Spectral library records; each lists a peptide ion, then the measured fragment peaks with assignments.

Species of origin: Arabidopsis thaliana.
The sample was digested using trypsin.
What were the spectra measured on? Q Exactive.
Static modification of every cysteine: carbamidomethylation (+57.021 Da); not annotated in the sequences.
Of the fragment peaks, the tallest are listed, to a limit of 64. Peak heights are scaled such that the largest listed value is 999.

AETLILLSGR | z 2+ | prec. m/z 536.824
    872.559 633 [y8]
    771.514 345 [y7]
    743.438 146
    672.403 99
    658.427 999 [y6]
    639.327 290
    545.342 976 [y5]
    528.311 76 [b5]
    510.293 62 [b5-H2O]
    432.258 428 [y4]
    415.222 132 [b4]
    397.202 167 [b4-H2O]
    319.166 251 [y3]
    302.135 391 [b3]
ID confidence: 0.99

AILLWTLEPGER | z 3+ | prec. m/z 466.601
    987.492 135 [y8]
    801.412 204 [y7]
    700.364 187 [y6]
    698.425 56 [b6]
    680.415 54 [b6-H2O]
    587.279 219 [y5]
    569.268 100 [y5-H2O]
    494.334 60
    458.238 999 [y4]
    441.206 121 [y4-NH3]
    361.185 178 [y3]
ID confidence: 0.99